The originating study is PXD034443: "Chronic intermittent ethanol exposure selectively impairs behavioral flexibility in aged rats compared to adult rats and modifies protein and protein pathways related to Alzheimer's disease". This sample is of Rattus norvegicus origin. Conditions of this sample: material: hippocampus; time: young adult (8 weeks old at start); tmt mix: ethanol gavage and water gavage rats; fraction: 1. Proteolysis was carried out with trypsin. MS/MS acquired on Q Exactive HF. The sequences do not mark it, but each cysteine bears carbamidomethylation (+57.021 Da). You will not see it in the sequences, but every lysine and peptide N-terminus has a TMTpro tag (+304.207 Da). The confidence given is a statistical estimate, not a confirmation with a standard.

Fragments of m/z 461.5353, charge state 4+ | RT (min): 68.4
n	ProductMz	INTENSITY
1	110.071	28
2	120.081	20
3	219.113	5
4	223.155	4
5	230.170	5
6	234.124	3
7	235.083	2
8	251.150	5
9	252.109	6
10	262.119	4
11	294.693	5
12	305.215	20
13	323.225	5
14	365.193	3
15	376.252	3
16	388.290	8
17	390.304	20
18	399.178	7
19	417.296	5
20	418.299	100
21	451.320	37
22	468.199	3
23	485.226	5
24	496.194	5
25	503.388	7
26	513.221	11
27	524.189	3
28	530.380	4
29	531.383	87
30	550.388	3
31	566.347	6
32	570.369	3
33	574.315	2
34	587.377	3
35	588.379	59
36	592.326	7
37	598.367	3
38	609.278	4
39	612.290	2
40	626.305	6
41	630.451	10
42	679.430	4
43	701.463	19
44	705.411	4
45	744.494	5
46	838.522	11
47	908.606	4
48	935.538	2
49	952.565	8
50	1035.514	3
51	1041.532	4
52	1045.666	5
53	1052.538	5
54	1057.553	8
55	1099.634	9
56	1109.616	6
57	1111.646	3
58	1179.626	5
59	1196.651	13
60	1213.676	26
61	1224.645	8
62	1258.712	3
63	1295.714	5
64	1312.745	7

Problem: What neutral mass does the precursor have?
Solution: 1842.112 Da, i.e. (m/z − 1.00728) × 4.

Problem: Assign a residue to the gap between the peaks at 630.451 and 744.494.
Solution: The peaks are 114.043 apart, matching asparagine (N) with residue mass 114.043.

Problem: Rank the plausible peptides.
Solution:
  LLVNFNHIHK	0.99

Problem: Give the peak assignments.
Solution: imm(H) 110.071; imm(F) 120.081; int. HI-CO 223.155; int. NF-CO 234.124; int. HI 251.150; int. NH 252.109; int. NF 262.119; y2++ 294.693; whole tag 305.215; int. NHI 365.193; a1 390.304; int. FNH 399.178; b1 418.299; y1 451.320; a2 503.388; int. NFNH 513.221; b2 531.383; y2-H2O 570.369; y2 588.379; b3 630.451; y3 701.463; b4 744.494; y4 838.522; y5-NH3 935.538; y5 952.565; y6 1099.634; y7-NH3 1196.651; y7 1213.676; y8-NH3 1295.714; y8 1312.745

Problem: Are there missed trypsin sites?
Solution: There are none.